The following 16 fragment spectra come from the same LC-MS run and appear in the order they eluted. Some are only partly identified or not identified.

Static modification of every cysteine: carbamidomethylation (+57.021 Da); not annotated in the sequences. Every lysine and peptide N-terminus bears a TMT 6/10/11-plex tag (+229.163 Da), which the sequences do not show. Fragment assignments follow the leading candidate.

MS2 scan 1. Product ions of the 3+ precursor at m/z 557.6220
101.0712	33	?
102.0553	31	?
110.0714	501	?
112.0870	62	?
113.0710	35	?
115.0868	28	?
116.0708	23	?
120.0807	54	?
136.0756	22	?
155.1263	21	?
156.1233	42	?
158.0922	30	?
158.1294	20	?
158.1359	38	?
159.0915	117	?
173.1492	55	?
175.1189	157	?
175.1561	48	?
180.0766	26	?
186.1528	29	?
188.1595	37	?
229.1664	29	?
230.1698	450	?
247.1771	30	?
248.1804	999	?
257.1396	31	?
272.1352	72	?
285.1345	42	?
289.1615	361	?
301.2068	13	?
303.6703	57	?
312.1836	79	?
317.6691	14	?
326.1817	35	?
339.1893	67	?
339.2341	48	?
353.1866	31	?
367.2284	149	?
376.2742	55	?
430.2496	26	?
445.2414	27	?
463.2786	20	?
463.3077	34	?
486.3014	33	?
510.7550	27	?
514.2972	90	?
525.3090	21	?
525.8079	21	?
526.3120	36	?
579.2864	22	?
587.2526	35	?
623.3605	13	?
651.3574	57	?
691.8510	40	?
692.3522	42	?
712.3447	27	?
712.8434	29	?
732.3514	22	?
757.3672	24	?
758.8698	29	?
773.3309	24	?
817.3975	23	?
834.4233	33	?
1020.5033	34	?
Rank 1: not identified

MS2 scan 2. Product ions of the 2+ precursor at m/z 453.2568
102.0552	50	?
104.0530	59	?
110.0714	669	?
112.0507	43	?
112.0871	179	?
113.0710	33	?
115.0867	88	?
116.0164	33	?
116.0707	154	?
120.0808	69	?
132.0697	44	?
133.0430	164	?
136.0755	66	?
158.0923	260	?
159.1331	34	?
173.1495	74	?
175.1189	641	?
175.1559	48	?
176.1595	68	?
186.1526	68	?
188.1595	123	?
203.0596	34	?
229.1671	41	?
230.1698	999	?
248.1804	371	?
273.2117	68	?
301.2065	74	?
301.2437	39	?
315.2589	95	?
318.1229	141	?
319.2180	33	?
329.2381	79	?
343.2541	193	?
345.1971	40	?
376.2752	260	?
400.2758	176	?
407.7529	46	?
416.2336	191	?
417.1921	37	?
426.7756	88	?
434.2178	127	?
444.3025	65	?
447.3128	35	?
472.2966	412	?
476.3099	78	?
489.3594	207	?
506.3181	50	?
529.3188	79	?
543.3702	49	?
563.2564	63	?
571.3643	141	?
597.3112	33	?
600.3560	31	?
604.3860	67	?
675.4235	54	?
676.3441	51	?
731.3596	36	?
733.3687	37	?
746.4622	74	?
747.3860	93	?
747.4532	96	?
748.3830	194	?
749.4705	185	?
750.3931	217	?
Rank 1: none found

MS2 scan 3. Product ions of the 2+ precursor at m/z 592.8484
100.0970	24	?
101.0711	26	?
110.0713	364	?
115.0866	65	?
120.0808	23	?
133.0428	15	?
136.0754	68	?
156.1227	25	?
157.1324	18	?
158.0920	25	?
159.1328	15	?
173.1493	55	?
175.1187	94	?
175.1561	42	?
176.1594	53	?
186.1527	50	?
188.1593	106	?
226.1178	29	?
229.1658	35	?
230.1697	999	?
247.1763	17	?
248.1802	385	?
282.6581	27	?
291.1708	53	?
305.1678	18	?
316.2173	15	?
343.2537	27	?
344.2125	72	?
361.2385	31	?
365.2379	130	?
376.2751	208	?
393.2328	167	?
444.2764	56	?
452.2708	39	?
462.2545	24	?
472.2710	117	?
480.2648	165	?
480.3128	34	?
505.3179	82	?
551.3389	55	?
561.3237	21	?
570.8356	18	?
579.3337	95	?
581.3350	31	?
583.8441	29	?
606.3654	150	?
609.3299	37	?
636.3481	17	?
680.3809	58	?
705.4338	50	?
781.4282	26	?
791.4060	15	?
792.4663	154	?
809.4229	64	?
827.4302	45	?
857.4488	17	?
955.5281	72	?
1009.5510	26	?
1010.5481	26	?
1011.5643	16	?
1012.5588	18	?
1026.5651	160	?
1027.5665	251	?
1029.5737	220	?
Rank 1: no reliable match

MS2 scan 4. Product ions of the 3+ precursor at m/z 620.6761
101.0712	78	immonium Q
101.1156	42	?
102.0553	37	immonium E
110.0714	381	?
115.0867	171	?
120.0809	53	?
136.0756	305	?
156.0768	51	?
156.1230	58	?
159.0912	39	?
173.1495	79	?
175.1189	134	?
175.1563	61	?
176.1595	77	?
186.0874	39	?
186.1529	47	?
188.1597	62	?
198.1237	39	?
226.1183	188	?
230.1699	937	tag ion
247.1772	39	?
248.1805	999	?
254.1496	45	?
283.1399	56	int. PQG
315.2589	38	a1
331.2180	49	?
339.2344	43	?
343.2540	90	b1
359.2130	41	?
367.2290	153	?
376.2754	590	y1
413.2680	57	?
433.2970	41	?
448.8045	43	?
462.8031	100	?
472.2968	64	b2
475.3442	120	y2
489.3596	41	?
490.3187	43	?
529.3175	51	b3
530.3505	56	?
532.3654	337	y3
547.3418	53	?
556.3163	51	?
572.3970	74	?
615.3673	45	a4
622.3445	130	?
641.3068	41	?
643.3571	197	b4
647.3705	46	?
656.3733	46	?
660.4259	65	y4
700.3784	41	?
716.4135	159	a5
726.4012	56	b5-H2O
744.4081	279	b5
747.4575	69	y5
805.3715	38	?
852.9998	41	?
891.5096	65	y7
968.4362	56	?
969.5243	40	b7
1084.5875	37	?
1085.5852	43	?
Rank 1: LEGNTPQGSSQGVK
Conf.: near certain
Modified residues: only the fixed ones
Calculated monoisotopic mass: 1859.0154 Da
Precursor error: -4.8 ppm
Intensity explained: 44%
Organism: Oreochromis niloticus

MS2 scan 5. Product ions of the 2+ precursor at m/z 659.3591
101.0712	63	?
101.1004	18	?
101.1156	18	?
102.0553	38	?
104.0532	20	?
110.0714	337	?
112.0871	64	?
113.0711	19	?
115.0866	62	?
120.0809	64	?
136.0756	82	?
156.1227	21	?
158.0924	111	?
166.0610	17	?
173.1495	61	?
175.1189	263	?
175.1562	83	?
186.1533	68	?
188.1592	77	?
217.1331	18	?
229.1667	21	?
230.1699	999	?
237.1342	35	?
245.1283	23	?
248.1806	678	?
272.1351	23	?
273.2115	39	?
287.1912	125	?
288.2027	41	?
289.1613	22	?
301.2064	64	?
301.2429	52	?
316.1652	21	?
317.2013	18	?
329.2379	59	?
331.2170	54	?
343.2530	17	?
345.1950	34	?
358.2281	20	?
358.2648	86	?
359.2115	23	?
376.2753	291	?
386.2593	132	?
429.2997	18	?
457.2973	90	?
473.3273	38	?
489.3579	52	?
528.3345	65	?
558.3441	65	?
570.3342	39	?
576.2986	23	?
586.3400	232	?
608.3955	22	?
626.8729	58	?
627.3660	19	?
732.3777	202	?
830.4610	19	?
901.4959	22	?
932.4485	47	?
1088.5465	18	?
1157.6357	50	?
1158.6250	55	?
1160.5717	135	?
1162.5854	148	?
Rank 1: unknown

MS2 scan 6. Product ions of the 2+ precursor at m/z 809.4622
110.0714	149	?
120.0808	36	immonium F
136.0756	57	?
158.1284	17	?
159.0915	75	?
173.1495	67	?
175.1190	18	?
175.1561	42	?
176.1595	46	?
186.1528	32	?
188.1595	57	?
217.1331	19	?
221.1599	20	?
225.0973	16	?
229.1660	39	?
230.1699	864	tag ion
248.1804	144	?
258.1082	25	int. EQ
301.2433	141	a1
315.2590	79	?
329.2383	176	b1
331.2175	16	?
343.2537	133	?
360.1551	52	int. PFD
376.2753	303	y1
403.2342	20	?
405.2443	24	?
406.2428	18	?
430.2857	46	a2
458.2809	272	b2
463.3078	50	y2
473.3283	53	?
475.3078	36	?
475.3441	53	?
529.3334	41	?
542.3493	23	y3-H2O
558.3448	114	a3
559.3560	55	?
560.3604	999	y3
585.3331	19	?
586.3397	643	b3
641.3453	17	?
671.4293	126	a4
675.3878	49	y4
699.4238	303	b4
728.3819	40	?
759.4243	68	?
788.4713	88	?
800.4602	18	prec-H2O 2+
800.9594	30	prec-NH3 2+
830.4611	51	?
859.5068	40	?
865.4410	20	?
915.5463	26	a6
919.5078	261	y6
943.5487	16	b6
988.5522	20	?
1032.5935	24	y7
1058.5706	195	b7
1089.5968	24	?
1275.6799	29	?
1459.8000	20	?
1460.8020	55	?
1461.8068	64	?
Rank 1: VEQIPFDPSK
Conf.: near certain
Modified residues: only the fixed ones
Calculated monoisotopic mass: 1616.9180 Da
Precursor error: -5.0 ppm
Intensity explained: 72%
Organism: Oreochromis niloticus

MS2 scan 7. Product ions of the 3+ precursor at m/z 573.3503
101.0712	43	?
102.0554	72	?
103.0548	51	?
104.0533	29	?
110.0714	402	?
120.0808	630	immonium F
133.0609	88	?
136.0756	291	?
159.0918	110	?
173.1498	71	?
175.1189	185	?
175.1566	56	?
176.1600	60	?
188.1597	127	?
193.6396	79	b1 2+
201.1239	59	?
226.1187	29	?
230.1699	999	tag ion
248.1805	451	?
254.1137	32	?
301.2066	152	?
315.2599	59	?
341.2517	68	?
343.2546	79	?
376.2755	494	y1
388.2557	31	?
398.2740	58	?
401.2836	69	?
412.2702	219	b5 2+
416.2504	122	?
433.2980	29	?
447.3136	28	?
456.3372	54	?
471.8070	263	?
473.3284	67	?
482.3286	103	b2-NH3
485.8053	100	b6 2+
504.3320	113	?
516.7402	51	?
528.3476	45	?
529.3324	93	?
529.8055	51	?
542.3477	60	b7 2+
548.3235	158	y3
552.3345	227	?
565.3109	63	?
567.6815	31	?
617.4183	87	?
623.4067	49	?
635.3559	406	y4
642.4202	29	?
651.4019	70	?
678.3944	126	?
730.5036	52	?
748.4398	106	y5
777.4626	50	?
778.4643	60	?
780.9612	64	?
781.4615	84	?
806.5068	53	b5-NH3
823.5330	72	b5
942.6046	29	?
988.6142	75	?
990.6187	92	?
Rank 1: RLPLNFLSGDK
Conf.: very likely
Modified residues: only the fixed ones
Calculated monoisotopic mass: 1717.0292 Da
Precursor error: -0.1 ppm
Intensity explained: 42%
Organism: Oreochromis niloticus

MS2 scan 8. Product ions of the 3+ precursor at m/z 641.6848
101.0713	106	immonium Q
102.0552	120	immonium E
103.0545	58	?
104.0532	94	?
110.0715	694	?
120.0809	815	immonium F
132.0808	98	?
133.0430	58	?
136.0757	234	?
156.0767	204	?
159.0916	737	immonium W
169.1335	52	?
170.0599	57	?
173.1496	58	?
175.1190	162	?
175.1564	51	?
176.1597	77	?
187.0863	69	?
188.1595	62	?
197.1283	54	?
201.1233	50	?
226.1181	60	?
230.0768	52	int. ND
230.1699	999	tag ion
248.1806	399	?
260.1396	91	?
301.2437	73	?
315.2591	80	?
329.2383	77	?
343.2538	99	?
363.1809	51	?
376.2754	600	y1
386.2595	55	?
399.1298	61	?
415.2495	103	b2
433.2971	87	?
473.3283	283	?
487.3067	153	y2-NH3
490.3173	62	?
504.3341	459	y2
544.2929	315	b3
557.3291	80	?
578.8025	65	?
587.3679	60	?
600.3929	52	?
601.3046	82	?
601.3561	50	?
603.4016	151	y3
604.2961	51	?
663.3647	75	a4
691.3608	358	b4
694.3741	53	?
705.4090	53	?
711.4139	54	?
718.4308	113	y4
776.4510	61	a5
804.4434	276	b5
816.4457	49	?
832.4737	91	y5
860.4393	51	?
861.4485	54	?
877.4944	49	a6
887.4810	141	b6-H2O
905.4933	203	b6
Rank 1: GQEFLTWNDVQK
Conf.: near certain
Modified residues: only the fixed ones
Calculated monoisotopic mass: 1922.0304 Da
Precursor error: +1.1 ppm
Intensity explained: 58%
Organism: Oreochromis niloticus

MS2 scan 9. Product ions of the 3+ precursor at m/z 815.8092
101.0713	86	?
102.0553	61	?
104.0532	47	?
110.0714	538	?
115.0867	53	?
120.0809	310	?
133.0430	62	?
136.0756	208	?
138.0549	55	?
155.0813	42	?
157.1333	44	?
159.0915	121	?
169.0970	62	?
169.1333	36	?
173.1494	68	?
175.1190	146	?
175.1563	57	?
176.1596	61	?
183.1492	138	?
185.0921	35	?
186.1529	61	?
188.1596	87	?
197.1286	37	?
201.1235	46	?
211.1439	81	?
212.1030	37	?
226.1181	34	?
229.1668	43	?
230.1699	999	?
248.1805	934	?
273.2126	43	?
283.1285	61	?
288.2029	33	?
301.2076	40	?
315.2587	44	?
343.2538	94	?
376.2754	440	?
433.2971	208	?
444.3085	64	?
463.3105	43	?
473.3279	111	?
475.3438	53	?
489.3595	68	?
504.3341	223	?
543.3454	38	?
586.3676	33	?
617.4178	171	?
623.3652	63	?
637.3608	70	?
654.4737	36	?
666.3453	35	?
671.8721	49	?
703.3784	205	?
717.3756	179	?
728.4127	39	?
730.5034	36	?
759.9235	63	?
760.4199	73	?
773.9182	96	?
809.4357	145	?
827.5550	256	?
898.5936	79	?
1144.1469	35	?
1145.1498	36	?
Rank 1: unassigned

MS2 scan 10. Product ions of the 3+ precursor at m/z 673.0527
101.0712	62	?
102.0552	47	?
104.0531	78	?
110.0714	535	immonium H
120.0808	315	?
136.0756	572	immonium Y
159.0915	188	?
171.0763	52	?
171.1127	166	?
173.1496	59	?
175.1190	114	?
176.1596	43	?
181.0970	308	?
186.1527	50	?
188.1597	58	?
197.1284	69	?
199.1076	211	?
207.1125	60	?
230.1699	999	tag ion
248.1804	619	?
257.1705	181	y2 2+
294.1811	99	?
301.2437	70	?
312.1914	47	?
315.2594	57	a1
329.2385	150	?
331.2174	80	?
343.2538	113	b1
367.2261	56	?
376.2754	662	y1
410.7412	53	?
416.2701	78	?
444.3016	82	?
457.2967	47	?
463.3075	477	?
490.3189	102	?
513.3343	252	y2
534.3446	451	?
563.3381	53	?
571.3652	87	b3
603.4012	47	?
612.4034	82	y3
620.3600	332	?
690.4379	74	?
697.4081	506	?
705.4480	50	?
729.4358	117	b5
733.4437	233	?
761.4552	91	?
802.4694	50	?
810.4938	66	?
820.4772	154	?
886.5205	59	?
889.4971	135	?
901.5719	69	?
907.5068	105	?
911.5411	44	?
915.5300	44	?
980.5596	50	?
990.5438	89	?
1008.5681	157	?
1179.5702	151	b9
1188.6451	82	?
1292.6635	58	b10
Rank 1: LLDTGYGDDLLVHK
Conf.: very likely
Modified residues: only the fixed ones
Calculated monoisotopic mass: 2016.1297 Da
Precursor error: +3.2 ppm
Intensity explained: 36%
Organism: Oreochromis niloticus
Probable second peptide in the scan: VSFGLSSTPTIYASK (3+), giving b2 (416.2701), y2 (463.3075), y3 (534.3446), b3 (563.3381), b4 (620.3600), y4 (697.4081), b5 (733.4437), y5 (810.4938), b6 (820.4772), b7 (907.5068), y6 (911.5411)

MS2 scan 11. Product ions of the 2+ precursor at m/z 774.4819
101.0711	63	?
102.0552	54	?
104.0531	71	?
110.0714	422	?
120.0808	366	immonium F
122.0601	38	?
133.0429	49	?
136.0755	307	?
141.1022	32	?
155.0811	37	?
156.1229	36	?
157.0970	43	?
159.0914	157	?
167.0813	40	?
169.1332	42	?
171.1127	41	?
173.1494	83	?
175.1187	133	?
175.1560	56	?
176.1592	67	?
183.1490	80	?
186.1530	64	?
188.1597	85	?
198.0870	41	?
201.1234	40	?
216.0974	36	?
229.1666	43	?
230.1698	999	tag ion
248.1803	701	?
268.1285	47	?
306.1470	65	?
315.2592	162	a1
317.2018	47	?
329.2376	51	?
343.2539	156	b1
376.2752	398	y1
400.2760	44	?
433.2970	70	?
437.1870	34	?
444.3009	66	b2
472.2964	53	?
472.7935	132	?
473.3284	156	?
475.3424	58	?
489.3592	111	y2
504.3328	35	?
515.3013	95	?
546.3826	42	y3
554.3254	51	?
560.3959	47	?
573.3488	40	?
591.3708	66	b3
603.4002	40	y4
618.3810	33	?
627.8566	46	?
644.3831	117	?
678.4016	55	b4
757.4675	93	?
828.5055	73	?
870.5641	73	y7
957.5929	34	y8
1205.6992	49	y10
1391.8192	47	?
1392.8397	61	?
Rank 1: ITFSPGLGGLK
Conf.: very likely
Modified residues: only the fixed ones
Calculated monoisotopic mass: 1546.9489 Da
Precursor error: +0.3 ppm
Intensity explained: 38%
Organism: Oreochromis niloticus

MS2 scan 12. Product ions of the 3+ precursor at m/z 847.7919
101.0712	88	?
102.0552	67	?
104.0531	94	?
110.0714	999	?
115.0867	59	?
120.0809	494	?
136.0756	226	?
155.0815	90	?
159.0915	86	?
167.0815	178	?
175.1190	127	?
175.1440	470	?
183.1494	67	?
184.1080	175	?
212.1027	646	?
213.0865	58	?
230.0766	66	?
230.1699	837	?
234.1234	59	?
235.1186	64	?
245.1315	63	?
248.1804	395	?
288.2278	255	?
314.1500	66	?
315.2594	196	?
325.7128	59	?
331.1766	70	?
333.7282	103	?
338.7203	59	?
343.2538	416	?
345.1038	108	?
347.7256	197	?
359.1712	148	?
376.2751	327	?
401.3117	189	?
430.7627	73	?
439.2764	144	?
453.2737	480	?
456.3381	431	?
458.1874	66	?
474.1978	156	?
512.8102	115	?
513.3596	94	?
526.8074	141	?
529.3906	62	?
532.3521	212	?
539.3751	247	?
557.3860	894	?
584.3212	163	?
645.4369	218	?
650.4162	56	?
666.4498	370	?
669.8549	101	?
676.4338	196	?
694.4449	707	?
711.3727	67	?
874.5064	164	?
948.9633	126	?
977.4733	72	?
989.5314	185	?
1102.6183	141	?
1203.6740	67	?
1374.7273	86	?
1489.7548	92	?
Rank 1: not identified

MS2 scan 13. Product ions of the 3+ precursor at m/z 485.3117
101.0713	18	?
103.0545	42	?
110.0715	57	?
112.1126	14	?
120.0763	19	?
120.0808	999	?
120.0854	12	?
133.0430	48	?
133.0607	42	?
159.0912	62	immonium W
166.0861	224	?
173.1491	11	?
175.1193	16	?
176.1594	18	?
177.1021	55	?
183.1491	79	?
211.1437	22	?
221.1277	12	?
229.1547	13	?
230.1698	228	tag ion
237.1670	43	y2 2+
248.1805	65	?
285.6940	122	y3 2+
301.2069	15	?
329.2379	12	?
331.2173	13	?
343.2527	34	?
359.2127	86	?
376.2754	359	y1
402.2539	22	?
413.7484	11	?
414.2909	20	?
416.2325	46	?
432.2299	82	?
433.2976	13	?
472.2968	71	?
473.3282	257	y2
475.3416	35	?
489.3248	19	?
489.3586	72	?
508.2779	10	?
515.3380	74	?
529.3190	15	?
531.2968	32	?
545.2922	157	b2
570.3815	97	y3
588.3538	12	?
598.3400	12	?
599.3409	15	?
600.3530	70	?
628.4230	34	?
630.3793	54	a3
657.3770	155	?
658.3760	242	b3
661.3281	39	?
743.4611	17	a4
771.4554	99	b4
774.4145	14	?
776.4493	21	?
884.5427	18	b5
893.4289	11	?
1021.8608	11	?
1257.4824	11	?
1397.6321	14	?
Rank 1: WELILPPK
Conf.: likely

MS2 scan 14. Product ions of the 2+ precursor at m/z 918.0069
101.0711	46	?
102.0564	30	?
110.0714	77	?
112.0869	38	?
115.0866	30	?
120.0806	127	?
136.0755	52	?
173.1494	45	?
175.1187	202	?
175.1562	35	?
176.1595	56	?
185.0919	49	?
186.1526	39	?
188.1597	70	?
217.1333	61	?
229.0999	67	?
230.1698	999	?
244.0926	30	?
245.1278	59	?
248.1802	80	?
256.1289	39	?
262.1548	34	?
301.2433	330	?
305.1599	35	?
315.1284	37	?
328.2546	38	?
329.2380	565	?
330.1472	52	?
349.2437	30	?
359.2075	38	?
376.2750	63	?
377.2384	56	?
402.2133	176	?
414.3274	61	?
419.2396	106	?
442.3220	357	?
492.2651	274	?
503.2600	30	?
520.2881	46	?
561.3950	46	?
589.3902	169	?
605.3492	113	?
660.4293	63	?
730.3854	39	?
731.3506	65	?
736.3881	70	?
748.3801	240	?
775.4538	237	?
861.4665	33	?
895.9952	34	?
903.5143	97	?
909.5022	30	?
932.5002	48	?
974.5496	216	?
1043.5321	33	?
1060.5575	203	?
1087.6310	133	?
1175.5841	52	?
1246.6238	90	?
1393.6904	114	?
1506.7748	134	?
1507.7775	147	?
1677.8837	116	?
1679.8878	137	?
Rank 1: unidentified

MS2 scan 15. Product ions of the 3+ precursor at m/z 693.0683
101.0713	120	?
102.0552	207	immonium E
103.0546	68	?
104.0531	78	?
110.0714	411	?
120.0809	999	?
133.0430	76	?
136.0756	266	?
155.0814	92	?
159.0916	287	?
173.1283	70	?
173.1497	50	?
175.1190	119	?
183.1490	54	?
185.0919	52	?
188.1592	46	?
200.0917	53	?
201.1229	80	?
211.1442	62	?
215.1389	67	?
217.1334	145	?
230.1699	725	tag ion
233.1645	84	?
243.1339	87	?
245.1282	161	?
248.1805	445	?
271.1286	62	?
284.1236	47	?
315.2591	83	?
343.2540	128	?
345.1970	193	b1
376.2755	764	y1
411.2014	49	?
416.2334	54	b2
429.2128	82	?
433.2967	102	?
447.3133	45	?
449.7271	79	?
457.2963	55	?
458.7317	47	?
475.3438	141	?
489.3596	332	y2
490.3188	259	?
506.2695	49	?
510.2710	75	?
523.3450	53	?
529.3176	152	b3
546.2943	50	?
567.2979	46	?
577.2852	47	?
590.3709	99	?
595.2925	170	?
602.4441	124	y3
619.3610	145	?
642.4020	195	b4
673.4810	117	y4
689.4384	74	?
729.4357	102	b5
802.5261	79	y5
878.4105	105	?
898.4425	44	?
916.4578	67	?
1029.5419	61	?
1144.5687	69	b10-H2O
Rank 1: DALLSSDGSSLEALLK
Conf.: near certain
Modified residues: only the fixed ones
Calculated monoisotopic mass: 2076.1720 Da
Precursor error: +5.3 ppm
Intensity explained: 33%
Organism: Oreochromis niloticus

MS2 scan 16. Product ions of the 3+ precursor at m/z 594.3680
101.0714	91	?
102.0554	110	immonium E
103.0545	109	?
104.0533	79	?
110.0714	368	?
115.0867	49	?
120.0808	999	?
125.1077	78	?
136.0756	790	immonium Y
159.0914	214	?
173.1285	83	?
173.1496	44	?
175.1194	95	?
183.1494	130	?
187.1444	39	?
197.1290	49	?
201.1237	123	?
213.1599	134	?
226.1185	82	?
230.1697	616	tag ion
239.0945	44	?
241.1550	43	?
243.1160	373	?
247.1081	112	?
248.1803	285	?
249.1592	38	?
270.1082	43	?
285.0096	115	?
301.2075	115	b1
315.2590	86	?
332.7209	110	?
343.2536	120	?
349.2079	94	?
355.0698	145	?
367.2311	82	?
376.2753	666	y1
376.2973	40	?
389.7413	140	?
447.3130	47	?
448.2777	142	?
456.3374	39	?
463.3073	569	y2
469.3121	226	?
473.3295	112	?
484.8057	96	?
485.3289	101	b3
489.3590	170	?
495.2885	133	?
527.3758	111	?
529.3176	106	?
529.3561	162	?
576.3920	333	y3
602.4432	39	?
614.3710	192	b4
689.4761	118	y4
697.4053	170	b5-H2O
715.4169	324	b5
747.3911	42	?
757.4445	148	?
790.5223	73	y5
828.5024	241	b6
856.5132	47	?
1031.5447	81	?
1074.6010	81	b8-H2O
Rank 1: AALETLYTLLSK
Conf.: near certain
Modified residues: only the fixed ones
Calculated monoisotopic mass: 1780.0752 Da
Precursor error: +3.9 ppm
Intensity explained: 42%
Organism: Oreochromis niloticus

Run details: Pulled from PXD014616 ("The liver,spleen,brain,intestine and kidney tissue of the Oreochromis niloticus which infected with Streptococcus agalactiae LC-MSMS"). The sample derives from Oreochromis niloticus niloticus. Recorded for this sample: fraction: 10. Protein cleavage by trypsin. Data were collected with HCD fragmentation on Q Exactive.